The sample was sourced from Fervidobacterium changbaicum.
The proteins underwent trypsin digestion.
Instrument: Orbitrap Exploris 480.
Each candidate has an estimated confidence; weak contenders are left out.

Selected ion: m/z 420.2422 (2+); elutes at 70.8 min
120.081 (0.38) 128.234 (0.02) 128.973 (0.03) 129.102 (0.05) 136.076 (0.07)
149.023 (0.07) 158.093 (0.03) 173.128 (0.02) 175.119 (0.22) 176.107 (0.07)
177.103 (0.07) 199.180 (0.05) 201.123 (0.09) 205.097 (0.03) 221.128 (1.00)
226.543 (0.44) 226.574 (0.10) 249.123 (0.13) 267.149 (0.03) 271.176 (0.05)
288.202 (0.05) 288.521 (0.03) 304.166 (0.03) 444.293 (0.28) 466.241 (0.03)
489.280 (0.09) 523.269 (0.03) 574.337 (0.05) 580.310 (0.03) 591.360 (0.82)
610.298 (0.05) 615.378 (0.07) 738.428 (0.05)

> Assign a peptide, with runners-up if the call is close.
1) TFFGVLR | 99%

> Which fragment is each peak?
120.081 is imm(F), 158.093 is y1-NH3, 175.119 is y1, 177.103 is FG-CO internal, 205.097 is FG internal, 221.128 is a2, 249.123 is b2, 271.176 is y2-NH3, 288.202 is y2, 304.166 is FGV internal, 444.293 is y4, 574.337 is y5-NH3, 591.360 is y5, 738.428 is y6

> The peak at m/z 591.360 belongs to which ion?
The m/z 591.360 peak is y5, meaning the last 5 residues (FGVLR), charge 1+.

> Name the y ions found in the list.
y1, y2, y4, y5 and y6.

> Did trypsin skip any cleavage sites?
Missed cleavages: none.